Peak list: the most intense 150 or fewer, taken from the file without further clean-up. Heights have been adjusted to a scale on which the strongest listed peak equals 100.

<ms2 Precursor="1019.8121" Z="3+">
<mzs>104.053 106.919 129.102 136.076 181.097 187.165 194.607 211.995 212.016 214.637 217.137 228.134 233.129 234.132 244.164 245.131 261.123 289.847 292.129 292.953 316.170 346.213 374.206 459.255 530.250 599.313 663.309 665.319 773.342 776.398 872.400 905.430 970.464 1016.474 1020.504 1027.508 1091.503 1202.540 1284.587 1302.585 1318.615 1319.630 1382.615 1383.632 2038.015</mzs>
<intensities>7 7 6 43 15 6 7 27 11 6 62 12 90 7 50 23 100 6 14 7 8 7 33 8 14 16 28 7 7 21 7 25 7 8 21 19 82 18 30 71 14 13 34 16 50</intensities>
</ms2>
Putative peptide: MLATAIHMM[+15.9949]QGTPYIYQGEELGM[+15.9949]TNPK (prob. 0.50); alternatively MLATAIHM[+15.9949]MQGTPYIYQGEELGM[+15.9949]TNPK (prob. 0.35)
The site of the modification is ambiguous.
From protein: Trehalose-6-phosphate hydrolase (treA, P39795); Protein positions: 350-376; Protein's organism: Bacillus subtilis; Neutral mass: 3056.414 Da
Peak labels for the first candidate:
m/z 104.053: imm. M
m/z 129.102: y1-H2O
m/z 136.076: imm. Y
m/z 217.137: a2
m/z 233.129: int(PY-CO)
m/z 234.132: int(PY-CO) iso1
m/z 244.164: y2
m/z 245.131: b2
m/z 261.123: int(PY)
m/z 292.129: int(YQ)
m/z 316.170: b3
m/z 374.206: int(PYI)
m/z 459.255: y4
m/z 599.313: y6-CH4SO
m/z 663.309: y6
m/z 773.342: b14-NH3^2+
m/z 776.398: y7
m/z 905.430: y8
m/z 1016.474: b9
m/z 1027.508: y10-CH4SO
m/z 1091.503: y10
m/z 1202.540: y11-NH3
m/z 1284.587: b12-H2O
m/z 1302.585: b12
m/z 1318.615: y12-CH4SO
m/z 1319.630: y12-CH4SO iso1
m/z 1382.615: y12

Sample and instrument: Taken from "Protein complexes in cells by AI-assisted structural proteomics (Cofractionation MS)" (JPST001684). In terms of species, the sample is from Bacillus subtilis subsp. subtilis str. 168. Sample details: strain: 168. Peptides were generated by digestion with trypsin. Tandem mass spectra were obtained on Q Exactive.